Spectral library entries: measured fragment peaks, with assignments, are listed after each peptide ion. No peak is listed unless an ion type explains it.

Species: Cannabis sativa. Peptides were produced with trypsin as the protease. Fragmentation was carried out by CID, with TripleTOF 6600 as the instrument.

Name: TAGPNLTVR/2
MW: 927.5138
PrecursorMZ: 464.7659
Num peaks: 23
145.096 37 a2
155.084 3 b2-H2O
173.093 23 b2
175.121 5 y1
212.103 2 b3-H2O
230.112 5 b3
274.187 2 y2
341.698 1 y6-NH3^2
350.212 16 y6^2
369.713 2 y7-H2O^2
370.205 5 y7-NH3^2
375.234 17 y3
378.722 24 y7^2
382.208 2 int GPNL
414.239 3 y8^2
455.757 4 parent-H2O^2
488.315 8 y4
585.329 3 y5-NH3
602.362 18 y5
699.409 34 y6
739.414 2 y7-NH3
756.435 100 y7
827.470 6 y8
How sure: almost certain

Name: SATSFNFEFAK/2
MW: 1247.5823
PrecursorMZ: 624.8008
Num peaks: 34
120.080 36 imm. F
130.087 7 y1-NH3
131.081 81 a2
147.113 13 y1
159.076 65 b2
161.092 14 int TS-CO
171.077 12 int TS-H2O
189.088 17 int TS
218.151 20 y2
242.115 11 b3-H2O
260.123 17 b3
262.119 14 int FN
277.119 7 int FE
329.146 20 b4-H2O
349.153 5 int SFN
365.218 46 y3
391.160 14 int NFE
409.188 4 int FNF
476.251 6 y4-H2O
494.264 20 y4
496.217 4 int SFNF
536.762 10 y9-H2O^2
538.228 10 int FNFE
545.760 3 y9^2
572.274 3 y10-H2O^2
615.794 10 parent-H2O^2
641.328 34 y5
737.320 4 b7-H2O
738.351 11 y6-NH3
755.372 99 y6
902.444 97 y7
971.469 6 y8-H2O
989.467 100 y8
1090.520 75 y9
How sure: almost certain

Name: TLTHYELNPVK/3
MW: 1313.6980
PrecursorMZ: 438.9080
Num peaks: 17
110.070 23 imm. H
129.101 9 y1-H2O
130.085 8 y1-NH3
136.074 32 imm. Y
147.113 12 y1
187.143 100 a2
188.148 5 a2 iso1
215.137 21 b2
301.129 8 int HY
343.238 17 y3
432.897 9 parent-H2O^3
435.227 10 b4-H2O
550.790 80 y9^2
607.332 17 y10^2
699.401 18 y6
862.460 36 y7
954.457 6 b8-H2O
How sure: almost certain